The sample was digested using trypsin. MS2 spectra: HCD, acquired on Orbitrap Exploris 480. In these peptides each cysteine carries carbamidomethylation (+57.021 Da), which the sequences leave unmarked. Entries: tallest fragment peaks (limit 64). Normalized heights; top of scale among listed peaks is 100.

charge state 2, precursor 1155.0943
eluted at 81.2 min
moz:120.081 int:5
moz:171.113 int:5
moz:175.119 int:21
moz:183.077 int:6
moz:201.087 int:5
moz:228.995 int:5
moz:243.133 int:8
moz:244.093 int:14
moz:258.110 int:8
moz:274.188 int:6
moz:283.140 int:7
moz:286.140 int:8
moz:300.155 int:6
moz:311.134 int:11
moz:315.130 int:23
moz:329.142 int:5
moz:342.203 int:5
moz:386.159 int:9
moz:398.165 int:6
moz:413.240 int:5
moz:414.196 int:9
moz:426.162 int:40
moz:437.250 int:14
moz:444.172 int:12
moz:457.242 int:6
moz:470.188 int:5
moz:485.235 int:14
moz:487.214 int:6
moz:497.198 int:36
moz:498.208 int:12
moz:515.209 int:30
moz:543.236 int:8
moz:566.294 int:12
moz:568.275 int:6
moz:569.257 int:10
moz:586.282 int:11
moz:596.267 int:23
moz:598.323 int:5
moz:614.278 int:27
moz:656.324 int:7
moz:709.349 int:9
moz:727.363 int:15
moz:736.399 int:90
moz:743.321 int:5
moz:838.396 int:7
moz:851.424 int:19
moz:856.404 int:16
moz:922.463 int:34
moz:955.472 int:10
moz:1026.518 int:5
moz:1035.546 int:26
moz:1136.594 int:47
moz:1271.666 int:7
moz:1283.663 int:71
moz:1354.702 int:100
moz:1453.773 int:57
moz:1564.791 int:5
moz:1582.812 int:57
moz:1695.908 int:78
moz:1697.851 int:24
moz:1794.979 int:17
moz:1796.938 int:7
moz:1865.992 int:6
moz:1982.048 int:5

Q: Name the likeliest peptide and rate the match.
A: EAGADAVLEVAFTLADGIEYVR
Conf.: 0.90

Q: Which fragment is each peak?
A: F immonium (120.081), internal AV (171.113), y1 (175.119), b2-H2O (183.077), b2 (201.087), internal LE (243.133), internal GAD (244.093), b3 (258.110), y2 (274.188), internal DAV (286.140), internal EVA (300.155), b4-H2O (311.134), internal AGAD (315.130), b4 (329.142), internal VLE (342.203), internal AVLE (413.240), b5-H2O (426.162), y3 (437.250), b5 (444.172), a6 (487.214), b6-H2O (497.198), b6 (515.209), y4 (566.294), a7 (586.282), b7-H2O (596.267), b7 (614.278), b8-H2O (709.349), b8 (727.363), y6 (736.399), b9-H2O (838.396), y7 (851.424), b9 (856.404), y8 (922.463), b10 (955.472), b11 (1026.518), y9 (1035.546), y10 (1136.594), y11 (1283.663), y12 (1354.702), y13 (1453.773), y14-H2O (1564.791), y14 (1582.812), y15 (1695.908), y16 (1794.979), y17 (1865.992)

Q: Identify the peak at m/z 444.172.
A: The identity of the m/z 444.172 peak is b5: the first 5 residues (EAGAD), charge 1+.